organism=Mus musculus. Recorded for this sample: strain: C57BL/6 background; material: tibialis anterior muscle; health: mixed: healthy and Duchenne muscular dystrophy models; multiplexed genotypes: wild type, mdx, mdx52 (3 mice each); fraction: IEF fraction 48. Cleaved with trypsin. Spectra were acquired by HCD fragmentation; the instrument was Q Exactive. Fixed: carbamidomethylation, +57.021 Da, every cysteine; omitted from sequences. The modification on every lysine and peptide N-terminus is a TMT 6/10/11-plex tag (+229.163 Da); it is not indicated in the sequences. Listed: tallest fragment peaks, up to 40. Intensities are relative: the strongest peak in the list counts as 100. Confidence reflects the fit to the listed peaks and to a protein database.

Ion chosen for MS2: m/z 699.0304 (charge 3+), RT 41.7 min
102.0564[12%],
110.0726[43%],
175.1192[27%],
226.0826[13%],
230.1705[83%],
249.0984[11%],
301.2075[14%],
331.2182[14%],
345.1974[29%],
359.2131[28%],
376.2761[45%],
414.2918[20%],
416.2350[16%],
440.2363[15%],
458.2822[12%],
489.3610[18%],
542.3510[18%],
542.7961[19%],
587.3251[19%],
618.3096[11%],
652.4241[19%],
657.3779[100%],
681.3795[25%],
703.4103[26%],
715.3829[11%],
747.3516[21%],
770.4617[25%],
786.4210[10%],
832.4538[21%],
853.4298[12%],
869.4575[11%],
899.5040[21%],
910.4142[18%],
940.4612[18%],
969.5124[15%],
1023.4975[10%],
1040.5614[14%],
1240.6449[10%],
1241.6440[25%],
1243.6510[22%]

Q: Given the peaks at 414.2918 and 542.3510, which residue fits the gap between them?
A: Delta = 128.0592; match: glutamine (Q) (residue mass 128.0586).

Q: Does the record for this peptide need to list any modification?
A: No modifications to list.

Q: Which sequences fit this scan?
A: ALQDLENAASGDAAVHQR, secure, 99%

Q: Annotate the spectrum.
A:
* 175.1192 = y_1
* 440.2363 = y_3
* 681.3795 = y_6
* 853.4298 = y_8
* 940.4612 = y_9
* 301.2075 = b_1
* 414.2918 = b_2
* 542.3510 = b_3
* 657.3779 = b_4
* 770.4617 = b_5
* 899.5040 = b_6
* 102.0564 = imm E
* 110.0726 = imm H
* 230.1705 = cleaved tag

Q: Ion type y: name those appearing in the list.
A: y1, y3, y6, y8 and y9.